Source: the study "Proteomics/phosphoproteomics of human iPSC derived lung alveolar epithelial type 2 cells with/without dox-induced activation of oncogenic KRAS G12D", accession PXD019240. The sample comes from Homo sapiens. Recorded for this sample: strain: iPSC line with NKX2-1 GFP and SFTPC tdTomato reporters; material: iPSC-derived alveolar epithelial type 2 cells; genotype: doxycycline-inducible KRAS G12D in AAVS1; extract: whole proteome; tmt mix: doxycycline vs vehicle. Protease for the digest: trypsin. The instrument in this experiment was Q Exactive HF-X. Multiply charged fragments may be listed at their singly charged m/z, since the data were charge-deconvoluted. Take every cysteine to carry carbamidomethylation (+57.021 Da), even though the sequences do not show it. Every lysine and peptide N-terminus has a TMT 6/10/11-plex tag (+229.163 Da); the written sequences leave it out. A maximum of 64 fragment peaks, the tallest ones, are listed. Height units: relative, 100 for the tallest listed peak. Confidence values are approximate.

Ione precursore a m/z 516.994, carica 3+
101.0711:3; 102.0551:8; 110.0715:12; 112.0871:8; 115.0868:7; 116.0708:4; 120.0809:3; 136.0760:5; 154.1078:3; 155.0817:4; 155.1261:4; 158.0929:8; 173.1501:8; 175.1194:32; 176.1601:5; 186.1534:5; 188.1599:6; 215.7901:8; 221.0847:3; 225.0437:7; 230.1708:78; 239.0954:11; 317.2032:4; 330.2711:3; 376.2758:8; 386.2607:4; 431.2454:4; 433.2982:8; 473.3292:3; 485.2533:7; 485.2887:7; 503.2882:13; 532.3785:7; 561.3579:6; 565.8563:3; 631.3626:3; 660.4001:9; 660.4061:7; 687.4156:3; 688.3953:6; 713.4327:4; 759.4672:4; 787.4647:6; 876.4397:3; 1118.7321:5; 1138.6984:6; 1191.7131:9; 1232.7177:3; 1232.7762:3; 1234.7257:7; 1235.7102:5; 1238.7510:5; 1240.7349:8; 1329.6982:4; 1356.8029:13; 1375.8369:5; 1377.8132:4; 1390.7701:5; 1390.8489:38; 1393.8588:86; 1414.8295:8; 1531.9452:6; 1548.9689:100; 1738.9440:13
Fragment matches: y1 +K (376.2758), y2 +G (433.2982), y3 +Q (561.3579), y6 +SIK (1118.7321), y7 +N (1232.7762), b1 +S (317.2032), b2 +N (431.2454), b4 +SI (631.3626), prec (1548.9689), imm(Q) (101.0711), cleaved tag (230.1708)
Best candidate: SNSIKQGK (90%)
Elemental formula: C59[13C]12H124N15[15N]3O19; Matched intensity: 32%; Bonds covered: 6 of 7; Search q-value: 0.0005; Precursor neutral mass: 1547.960 Da; Order taken from the database: S3-I4